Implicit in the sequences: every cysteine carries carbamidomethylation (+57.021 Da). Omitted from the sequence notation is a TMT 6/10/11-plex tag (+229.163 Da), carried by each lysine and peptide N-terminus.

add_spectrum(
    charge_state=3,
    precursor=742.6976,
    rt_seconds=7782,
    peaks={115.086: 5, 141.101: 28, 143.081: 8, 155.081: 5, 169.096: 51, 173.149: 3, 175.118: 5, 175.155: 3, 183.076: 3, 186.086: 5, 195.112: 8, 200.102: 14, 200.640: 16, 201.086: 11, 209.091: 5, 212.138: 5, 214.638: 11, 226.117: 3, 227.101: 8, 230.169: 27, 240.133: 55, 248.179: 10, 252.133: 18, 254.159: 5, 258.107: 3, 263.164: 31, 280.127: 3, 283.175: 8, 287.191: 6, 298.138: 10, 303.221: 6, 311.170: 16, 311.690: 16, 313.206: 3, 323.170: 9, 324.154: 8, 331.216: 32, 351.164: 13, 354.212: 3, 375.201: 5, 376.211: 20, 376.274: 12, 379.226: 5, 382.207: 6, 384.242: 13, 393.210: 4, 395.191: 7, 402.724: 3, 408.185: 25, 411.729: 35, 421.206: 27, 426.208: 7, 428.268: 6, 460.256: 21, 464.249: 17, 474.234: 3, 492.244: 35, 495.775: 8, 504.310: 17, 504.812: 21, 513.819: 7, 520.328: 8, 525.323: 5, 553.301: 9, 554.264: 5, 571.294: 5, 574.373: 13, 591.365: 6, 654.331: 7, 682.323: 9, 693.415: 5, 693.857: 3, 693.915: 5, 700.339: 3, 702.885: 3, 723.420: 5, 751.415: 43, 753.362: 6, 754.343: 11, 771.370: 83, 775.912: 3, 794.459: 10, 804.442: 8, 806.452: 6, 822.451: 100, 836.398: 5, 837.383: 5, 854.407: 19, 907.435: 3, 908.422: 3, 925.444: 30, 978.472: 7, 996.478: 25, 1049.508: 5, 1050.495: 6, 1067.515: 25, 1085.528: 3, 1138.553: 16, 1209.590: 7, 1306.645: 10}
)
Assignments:
- 771.370: y8
- 331.216: b1 +T
- 428.268: b2 +P
- 525.323: b3 +P
- 751.415: b5 +PE
- 822.451: b6 +A
- 200.102: y2-18
- 201.086: y2-17
- 258.107: y3-17
- 753.362: y8-18
- 754.343: y8-17
- 854.407: y9-98
- 925.444: y10-98
- 996.478: y11-98
- 1067.515: y12-98
- 1138.553: y13-98
- 1209.590: y14-98
- 1306.645: y15-98
- 804.442: b6-18
- 303.221: a1
- 723.420: a5
- 794.459: a6
- 240.133: internal-APA
- 280.127: internal-PEA-18
- 298.138: internal-PEA
- 311.170: internal-APAA
- 324.154: internal-PPE
- 382.207: internal-PAAAA
- 395.191: internal-PPEA
- 421.206: internal-PPPE
- 426.208: internal-PRGD
- 492.244: internal-PPPEA
- 554.264: internal-PRGDAG
- 230.169: whole tag
Possible sequences:
1. TPPPEAPAAAAAT(+79.97)PRGDAGQA	near certain
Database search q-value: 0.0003 | Source protein: Methyltransferase type 11 domain-containing protein (CHLRE_08g362700v5, A0A2K3DGL3) | Species: Chlamydomonas reinhardtii

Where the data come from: Biological source: Chlamydomonas reinhardtii. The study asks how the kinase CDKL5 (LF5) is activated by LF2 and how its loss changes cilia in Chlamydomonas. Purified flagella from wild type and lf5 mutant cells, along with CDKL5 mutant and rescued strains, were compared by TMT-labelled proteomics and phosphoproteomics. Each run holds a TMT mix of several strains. Proteolysis: trypsin. The peptide ions were fragmented by HCD.